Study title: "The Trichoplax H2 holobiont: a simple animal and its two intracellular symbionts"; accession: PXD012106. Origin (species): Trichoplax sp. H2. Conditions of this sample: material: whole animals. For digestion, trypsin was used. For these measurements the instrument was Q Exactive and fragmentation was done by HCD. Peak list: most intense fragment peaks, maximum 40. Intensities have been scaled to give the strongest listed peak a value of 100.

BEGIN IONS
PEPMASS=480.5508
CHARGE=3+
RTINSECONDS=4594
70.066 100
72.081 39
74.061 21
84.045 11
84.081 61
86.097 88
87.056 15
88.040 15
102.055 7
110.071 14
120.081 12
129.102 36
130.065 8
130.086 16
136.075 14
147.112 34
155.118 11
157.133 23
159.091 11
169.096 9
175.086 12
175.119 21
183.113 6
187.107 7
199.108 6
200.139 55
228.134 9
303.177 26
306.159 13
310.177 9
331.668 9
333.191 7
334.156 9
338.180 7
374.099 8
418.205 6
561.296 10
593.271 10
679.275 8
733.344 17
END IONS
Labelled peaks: {"175.119": "y1", "303.177": "y2", "418.205": "y3", "679.275": "y5", "593.271": "b4", "70.066": "Imm-P", "74.061": "Imm-T", "84.045": "Imm-Q-NH3", "84.081": "Imm-K-NH3", "88.040": "Imm-D", "136.075": "Imm-Y", "159.091": "Imm-W"}
Ranking: {"KYDWPATC[+57.0215]DQR": 0.99}
Modified residues: carbamidomethylation on C8
Monoisotopic mass: 1438.6299 Da
Precursor error: +0.4 ppm
Share of listed intensity explained: 38%
From protein: Glycosyl hydrolase family 13 catalytic domain-containing protein (TRIADDRAFT_52838, B3RKN9)
Protein positions: 76-86
Neutral mass: 1438.631 Da
Order taken from the database: K1-W4, P5-A6, T7-C8